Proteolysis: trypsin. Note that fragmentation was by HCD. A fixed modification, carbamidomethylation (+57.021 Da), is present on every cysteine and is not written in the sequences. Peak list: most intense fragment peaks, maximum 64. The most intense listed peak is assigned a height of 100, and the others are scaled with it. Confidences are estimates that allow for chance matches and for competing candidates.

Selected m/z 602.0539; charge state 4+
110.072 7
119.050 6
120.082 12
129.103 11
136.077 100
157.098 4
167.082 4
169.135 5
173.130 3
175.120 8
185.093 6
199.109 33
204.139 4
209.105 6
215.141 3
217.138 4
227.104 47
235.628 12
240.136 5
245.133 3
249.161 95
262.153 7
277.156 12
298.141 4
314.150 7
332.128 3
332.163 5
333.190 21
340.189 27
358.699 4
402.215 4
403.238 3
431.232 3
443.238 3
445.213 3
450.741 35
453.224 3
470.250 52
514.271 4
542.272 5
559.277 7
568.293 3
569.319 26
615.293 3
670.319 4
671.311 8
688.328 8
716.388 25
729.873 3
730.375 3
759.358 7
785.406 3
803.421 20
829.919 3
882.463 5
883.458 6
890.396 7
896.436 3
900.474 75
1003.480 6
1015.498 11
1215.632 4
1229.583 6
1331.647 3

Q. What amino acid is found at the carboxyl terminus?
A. The residue is arginine (R).

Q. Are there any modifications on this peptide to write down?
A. None to report.

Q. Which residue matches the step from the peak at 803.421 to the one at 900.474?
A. Gap 97.053: proline (P), residue mass 97.053.

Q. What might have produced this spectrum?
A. YLPELMAEKDSLDPSFVHASR
Match confidence: confident

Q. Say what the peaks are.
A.
mz,ion
175.120,y1
262.153,y2
333.190,y3
470.250,y4
235.628,y4++
569.319,y5
716.388,y6
358.699,y6++
803.421,y7
402.215,y7++
900.474,y8
450.741,y8++
1015.498,y9
729.873,y13++
829.919,y15++
277.156,b2
453.224,y4-NH3
785.406,y7-H2O
882.463,y8-H2O
249.161,a2
157.098,int. PS-CO
167.082,int. PS-H2O
185.093,int. PS
199.109,int. PE-CO
209.105,int. HA
217.138,int. LM-CO
227.104,int. PE
245.133,int. LM
314.150,int. PSF-H2O
332.128,int. MAE
332.163,int. PSF
340.189,int. LPE
431.232,int. PSFV
445.213,int. ELMA
542.272,int. PELMA
568.293,int. PSFVH
671.311,int. PELMAE
110.072,immonium H
120.082,immonium F
136.077,immonium Y
730.375,y13++ iso1

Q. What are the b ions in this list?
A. b2.

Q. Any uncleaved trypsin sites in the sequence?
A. Total missed: 1 (after K9).